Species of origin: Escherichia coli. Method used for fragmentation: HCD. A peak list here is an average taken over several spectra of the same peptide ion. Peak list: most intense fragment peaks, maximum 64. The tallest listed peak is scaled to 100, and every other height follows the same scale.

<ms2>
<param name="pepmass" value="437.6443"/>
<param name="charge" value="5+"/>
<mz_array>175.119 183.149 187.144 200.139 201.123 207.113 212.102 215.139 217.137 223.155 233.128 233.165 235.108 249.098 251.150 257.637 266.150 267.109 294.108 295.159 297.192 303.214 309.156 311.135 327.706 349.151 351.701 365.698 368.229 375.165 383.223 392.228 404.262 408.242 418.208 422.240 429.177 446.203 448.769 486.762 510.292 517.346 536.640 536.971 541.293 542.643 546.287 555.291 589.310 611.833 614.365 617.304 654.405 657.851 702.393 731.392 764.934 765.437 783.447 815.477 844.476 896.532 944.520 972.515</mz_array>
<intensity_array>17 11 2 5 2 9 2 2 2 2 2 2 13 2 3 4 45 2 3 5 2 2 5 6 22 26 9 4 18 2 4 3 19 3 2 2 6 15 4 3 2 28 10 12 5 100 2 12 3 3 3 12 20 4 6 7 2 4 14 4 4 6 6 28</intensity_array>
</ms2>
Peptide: YANPIPSREFILEHLTKR 99%
Elemental formula: C100H158N28O27 | Intensity explained: 59% | Source protein: Ribonuclease R (rnr, P21499) | Location: 14-31 | Organism: Escherichia coli
Assignments: 175.119: y1, 303.214: y2, 404.262: y3, 517.346: y4, 654.405: y5, 327.706: y5²⁺, 783.447: y6, 392.228: y6²⁺, 896.532: y7, 448.769: y7²⁺, 764.934: y12²⁺, 510.292: y12³⁺, 542.643: y13³⁺, 235.108: b2, 349.151: b3, 446.203: b4, 765.437: y6-H2O, 383.223: y6-H2O²⁺, 429.177: b4-NH3, 207.113: a2, 418.208: a4, 187.144: LT-CO internal, 212.102: NP internal, 215.139: LT internal, 223.155: HL-CO internal, 249.098: EH-H2O internal, 251.150: HL internal, 267.109: EH internal, 422.240: NPIP internal, 617.304: PSREF internal